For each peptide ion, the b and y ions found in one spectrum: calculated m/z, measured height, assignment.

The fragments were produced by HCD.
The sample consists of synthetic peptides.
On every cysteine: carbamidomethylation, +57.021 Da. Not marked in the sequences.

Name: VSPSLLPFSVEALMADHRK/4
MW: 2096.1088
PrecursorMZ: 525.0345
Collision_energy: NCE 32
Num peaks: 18
147.113 375 y(1)
187.108 347 b(2)
220.640 214 y(3)^2+
440.273 517 y(3)
471.253 326 y(8)^2+
484.277 307 b(5)
500.926 340 y(13)^3+
535.774 588 y(9)^2+
555.300 282 y(4)
597.361 206 b(6)
626.337 301 y(5)
628.824 610 y(11)^2+
702.359 390 y(12)^2+
750.885 999 y(13)^2+
807.427 254 y(14)^2+
870.461 272 y(7)
941.499 218 y(8)
1070.541 220 y(9)

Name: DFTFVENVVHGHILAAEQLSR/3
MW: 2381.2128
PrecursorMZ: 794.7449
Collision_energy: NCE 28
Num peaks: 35
175.119 28 y(1)
262.151 20 y(2)
263.103 424 b(2)
364.150 415 b(3)
375.235 16 y(3)
503.294 38 y(4)
511.219 113 b(4)
569.322 12 y(10)^2+
597.833 85 y(11)^2+
610.287 71 b(5)
632.336 50 y(5)
666.363 203 y(12)^2+
691.828 156 b(12)^2+
703.373 113 y(6)
715.897 168 y(13)^2+
739.330 24 b(6)
748.370 98 b(13)^2+
765.431 88 y(14)^2+
774.410 235 y(7)
804.912 53 b(14)^2+
822.452 289 y(15)^2+
840.431 45 b(15)^2+
875.949 17 b(16)^2+
886.974 797 y(16)^2+
887.495 999 y(8)
936.508 779 y(17)^2+
952.441 31 b(8)
1000.579 100 y(9)
1010.042 566 y(18)^2+
1060.566 331 y(19)^2+
1137.637 19 y(10)
1188.568 16 b(10)
1194.659 71 y(11)
1331.718 45 y(12)
1430.786 20 y(13)

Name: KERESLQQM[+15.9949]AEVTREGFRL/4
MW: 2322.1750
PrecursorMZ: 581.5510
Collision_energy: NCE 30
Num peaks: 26
132.102 436 y(1)
258.145 63 b(2)
372.206 205 b(6)^2+
436.235 345 b(7)^2+
439.746 79 y(7)^2+
489.280 357 y(8)^2+
500.265 339 b(8)^2+
516.256 54 b(13)^3+
527.600 50 y(13)^3+
553.801 430 y(9)^2+
565.294 62 y(14)^3+
573.782 300 b(9)^2+
589.320 999 y(10)^2+
594.305 112 y(15)^3+
621.336 63 y(5)
630.311 74 b(16)^3+
630.321 74 b(5)
637.319 57 y(16)^3+
662.838 606 y(11)^2+
673.822 64 b(11)^2+
689.353 106 y(17)^3+
726.867 490 y(12)^2+
732.367 417 y(18)^3+
743.405 238 b(6)
790.896 112 y(13)^2+
871.463 167 b(7)

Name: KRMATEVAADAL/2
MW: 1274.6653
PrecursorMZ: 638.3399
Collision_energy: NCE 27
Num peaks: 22
132.102 56 y(1)
203.139 135 y(2)
285.203 6 b(2)
318.166 42 y(3)
359.189 10 b(6)^2+
389.203 21 y(4)
408.723 66 b(7)^2+
444.242 168 b(8)^2+
460.240 28 y(5)
479.761 147 b(9)^2+
487.281 16 b(4)
537.274 999 b(10)^2+
559.309 48 y(6)
572.793 492 b(11)^2+
588.329 17 b(5)
717.371 81 b(6)
816.440 172 b(7)
887.477 189 b(8)
958.514 173 b(9)
1073.541 179 b(10)
1144.578 50 b(11)
1147.578 7 y(11)

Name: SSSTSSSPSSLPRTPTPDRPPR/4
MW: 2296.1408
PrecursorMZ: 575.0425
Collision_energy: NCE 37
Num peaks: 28
175.071 325 b(2)
175.119 139 y(1)
263.166 303 y(4)^2+
272.172 72 y(2)
369.224 103 y(3)
430.574 41 y(11)^3+
468.257 29 y(8)^2+
468.269 29 y(12)^3+
497.279 36 y(13)^3+
518.780 30 y(9)^2+
525.326 117 y(4)
526.290 37 y(14)^3+
558.641 999 y(15)^3+
587.652 457 y(16)^3+
616.662 425 y(17)^3+
645.357 100 y(11)^2+
645.673 544 y(18)^3+
679.355 166 y(19)^3+
708.350 85 b(21)^3+
708.366 85 y(20)^3+
730.355 30 b(15)^2+
737.405 70 y(6)
788.931 34 y(14)^2+
837.458 290 y(15)^2+
838.453 114 y(7)
880.974 53 y(16)^2+
924.490 70 y(17)^2+
968.006 46 y(18)^2+

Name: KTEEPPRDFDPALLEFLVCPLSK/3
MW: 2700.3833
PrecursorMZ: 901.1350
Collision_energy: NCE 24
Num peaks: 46
147.113 61 y(1)
230.150 52 b(2)
234.145 151 y(2)
347.229 16 y(3)
359.193 33 b(3)
444.282 413 y(4)
477.238 55 b(8)^2+
482.270 23 y(8)^2+
488.235 179 b(4)
546.792 22 y(9)^2+
550.772 16 b(9)^2+
585.288 11 b(5)
603.334 44 y(10)^2+
604.312 463 y(5)
608.286 999 b(10)^2+
656.812 23 b(11)^2+
659.876 13 y(11)^2+
692.331 268 b(12)^2+
703.381 542 y(6)
743.921 165 y(13)^2+
748.873 809 b(13)^2+
805.415 749 b(14)^2+
816.465 380 y(7)
869.936 840 b(15)^2+
943.470 402 b(16)^2+
953.469 17 b(8)
963.533 492 y(8)
1000.012 381 b(17)^2+
1049.546 213 b(18)^2+
1059.059 16 y(18)^2+
1092.576 406 y(9)
1107.585 193 y(19)^2+
1129.562 119 b(19)^2+
1172.106 32 y(20)^2+
1205.660 233 y(10)
1215.564 156 b(10)
1234.630 48 b(21)^2+
1236.628 63 y(21)^2+
1278.146 41 b(22)^2+
1287.151 152 y(22)^2+
1318.744 62 y(11)
1383.654 35 b(12)
1486.834 247 y(13)
1496.738 39 b(13)
1609.822 23 b(14)
1748.929 11 y(15)